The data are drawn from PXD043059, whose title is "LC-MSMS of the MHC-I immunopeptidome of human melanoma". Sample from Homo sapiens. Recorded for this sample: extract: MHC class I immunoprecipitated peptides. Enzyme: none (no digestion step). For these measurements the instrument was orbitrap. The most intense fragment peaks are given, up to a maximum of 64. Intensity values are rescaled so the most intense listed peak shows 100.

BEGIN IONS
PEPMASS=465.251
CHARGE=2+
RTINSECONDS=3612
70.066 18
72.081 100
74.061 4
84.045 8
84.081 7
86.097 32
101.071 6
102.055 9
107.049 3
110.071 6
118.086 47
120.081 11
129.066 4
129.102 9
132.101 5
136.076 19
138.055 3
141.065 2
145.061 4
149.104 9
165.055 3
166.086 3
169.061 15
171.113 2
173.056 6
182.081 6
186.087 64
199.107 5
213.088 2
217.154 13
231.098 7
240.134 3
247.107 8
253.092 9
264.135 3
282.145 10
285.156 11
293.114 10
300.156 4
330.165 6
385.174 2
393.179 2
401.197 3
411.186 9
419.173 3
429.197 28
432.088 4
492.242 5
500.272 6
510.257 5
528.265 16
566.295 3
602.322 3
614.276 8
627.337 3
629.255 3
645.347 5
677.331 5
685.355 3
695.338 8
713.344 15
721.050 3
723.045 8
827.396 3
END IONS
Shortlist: {"GQVPTTEVV": 0.90, "ANVDDVVVV": 0.10}
More than one sequence is compatible with the scan.
Modifications: none | Chemical formula: C40H68N10O15 | Cleavages seen: 4 of 8 | Source protein: Melanocyte protein PMEL (PMEL, P40967) | Position in protein: 325-333 | Residues whose order the peaks leave open: G1-Q2, P4-E7
Fragment assignments for the leading candidate:
m/z 70.07: imm. P
m/z 72.08: imm. V
m/z 74.06: imm. T
m/z 84.05: imm. E-H2O
m/z 101.07: imm. Q
m/z 102.06: imm. E
m/z 118.09: y1
m/z 169.06: b2-NH3
m/z 171.11: internal-PT-CO
m/z 186.09: b2
m/z 199.11: internal-PT
m/z 213.09: internal-TE-H2O
m/z 217.15: y2
m/z 231.10: internal-TE
m/z 282.15: internal-PTT-H2O
m/z 285.16: b3
m/z 300.16: internal-PTT
m/z 330.17: internal-TEV
m/z 429.20: internal-PTTE
m/z 528.27: internal-PTTEV
m/z 566.30: b6-H2O
m/z 627.34: y6-H2O
m/z 645.35: y6
m/z 685.36: a7
m/z 695.34: b7-H2O
m/z 713.34: b7